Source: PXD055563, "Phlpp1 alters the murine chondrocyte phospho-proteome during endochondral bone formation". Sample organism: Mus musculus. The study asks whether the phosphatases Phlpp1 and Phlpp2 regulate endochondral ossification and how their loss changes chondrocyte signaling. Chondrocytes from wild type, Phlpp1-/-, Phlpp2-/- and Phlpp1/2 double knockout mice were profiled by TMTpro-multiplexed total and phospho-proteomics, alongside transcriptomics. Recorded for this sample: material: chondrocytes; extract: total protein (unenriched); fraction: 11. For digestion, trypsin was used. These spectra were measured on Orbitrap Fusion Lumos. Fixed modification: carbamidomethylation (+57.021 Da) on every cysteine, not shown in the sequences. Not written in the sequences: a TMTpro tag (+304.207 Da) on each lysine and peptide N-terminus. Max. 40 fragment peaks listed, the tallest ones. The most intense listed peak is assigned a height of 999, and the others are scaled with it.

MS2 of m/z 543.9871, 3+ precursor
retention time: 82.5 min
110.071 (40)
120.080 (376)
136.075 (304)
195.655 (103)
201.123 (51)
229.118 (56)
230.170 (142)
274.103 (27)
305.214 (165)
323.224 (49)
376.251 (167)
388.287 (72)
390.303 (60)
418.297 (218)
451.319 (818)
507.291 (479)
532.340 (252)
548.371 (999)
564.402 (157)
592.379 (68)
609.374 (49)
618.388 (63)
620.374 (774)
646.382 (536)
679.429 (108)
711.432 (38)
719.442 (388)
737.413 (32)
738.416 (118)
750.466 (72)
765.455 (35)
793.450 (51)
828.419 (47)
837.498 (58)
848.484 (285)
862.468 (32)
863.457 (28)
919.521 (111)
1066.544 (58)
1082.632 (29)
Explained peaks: y1+ at 451.319; y2+ at 564.402; y3+ at 679.429; y4+ at 750.466; y5+ at 837.498; b1+ at 418.297; b2+ at 532.340; b3+ at 646.382; b4+ at 793.450; b7+ at 1066.544; b5-H2O+ at 862.468; b5-NH3+ at 863.457; a1+ at 390.303; a3+ at 618.388; a4+ at 765.455; int. SAD at 274.103; F immonium at 120.080; whole tag at 305.214
Best candidate: INNFSADIK (prob. 0.99)
PTMs: only the fixed ones
Error: +0.7 ppm
Intensity explained: 41%
Bond coverage: 8 of 8
Measured neutral mass: 1628.939 Da